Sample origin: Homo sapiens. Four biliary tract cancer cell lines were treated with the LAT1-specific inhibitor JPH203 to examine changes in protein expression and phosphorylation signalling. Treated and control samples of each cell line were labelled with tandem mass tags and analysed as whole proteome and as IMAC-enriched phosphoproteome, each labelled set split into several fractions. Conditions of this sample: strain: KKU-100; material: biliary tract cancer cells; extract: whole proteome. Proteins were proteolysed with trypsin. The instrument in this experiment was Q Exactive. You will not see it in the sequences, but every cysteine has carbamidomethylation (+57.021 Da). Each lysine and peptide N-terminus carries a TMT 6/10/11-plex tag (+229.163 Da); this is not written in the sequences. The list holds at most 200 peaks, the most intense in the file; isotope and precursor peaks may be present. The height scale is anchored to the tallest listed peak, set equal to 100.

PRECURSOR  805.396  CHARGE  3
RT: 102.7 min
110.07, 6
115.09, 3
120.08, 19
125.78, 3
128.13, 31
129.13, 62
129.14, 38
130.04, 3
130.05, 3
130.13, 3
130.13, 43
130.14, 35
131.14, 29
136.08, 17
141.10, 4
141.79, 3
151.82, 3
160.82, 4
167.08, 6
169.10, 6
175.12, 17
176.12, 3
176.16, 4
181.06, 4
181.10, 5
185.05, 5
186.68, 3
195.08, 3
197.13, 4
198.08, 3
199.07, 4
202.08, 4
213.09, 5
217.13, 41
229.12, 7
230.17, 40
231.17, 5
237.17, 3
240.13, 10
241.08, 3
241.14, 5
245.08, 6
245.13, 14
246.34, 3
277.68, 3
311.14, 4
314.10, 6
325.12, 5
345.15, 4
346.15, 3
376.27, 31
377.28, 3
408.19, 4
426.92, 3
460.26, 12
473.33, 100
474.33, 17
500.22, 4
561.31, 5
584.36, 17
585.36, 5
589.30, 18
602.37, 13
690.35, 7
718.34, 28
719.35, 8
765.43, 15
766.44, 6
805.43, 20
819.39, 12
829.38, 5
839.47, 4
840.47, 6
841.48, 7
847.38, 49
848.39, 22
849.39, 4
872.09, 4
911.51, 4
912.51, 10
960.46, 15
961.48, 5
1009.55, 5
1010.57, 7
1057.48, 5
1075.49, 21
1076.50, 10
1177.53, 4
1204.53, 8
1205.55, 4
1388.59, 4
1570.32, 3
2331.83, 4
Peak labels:
120.08,F immonium
128.13,tag reporter
129.13,tag reporter
129.14,tag reporter
130.13,tag reporter
130.13,tag reporter
130.14,tag reporter
131.14,tag reporter
136.08,Y immonium
202.08,int(SN)
217.13,int(PF-CO)
229.12,int(LD)
230.17,intact tag
231.17,intact tag+i
237.17,y2(2+)
245.08,int(DE)
245.13,int(PF)
311.14,int(FY)
376.27,y1
377.28,y1+i
408.19,int(PFY)
460.26,b2
473.33,y2
474.33,y2+i
561.31,a3
584.36,y3-H2O
585.36,y3-H2O+i
589.30,b3
602.37,y3
690.35,a4
718.34,b4
719.35,b4+i
765.43,y4
766.44,y4+i
819.39,a5
829.38,b5-H2O
847.38,b5
848.39,b5+i
849.39,b5+2i
960.46,b6
1009.55,y6
1057.48,b7-H2O
1075.49,b7
1076.50,b7+i
1204.53,b8
1205.55,b8+i
1388.59,b10-NH3
Top candidate: TEEEELDESNPFYEPK, almost certain, 99%
PTMs: only the fixed ones
Molecular formula: C101[13C]8H162N20[15N]2O39
Intensity explained: 79%
Cleavages seen: 12 of 15
Protein match: EH domain-binding protein 1 (EHBP1, Q8NDI1)
Taxon: Homo sapiens
Precursor neutral mass: 2413.166 Da